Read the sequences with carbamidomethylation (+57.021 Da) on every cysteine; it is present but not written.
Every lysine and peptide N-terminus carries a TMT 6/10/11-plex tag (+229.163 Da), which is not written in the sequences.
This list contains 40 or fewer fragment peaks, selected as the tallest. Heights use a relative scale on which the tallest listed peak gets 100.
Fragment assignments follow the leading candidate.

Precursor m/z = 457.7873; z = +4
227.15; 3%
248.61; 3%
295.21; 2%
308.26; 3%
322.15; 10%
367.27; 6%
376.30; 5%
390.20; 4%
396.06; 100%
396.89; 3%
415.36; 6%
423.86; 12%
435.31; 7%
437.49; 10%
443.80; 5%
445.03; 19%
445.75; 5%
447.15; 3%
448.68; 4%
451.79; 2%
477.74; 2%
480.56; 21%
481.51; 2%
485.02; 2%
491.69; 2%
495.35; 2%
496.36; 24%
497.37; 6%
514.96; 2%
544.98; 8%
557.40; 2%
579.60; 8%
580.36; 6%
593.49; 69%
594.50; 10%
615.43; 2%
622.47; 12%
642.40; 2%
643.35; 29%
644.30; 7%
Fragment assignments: y1 +K (376.30), y3++ +LK (423.86), y4++ +I (480.56), y5++ +E (544.98), y6++ +P (593.49), y6+++ (396.06), y7+++ +F (445.03), b2 +EH (496.36), b3 +F (643.35), b3++ (322.15), b5++ +PE (435.31), b2 isotope (497.37), b3 isotope (644.30)
Possible peptides: {"EHFPEILKK": 0.99}
Molecular formula: C78[13C]12H145N16[15N]3O20 | Precursor error: -1.4 ppm | Explained intensity: 73% | Bonds covered: 6 of 8 | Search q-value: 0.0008 | From protein: Melanoma-associated antigen B2 (MAGEB2, O15479)

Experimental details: Biological source: Homo sapiens. On-bead tryptic digestion of proximity-labeled proteins, TMT 11-plex labeling, high-pH reversed-phase fractionation into eight fractions; nanoLC C18 50 cm, Orbitrap Fusion with multinotch SPS-MS3 quantitation. Proteins were subjected to digestion with trypsin. Acquired on Orbitrap Fusion with CID. Low-resolution MS/MS; allow 0.5 m/z on fragment masses.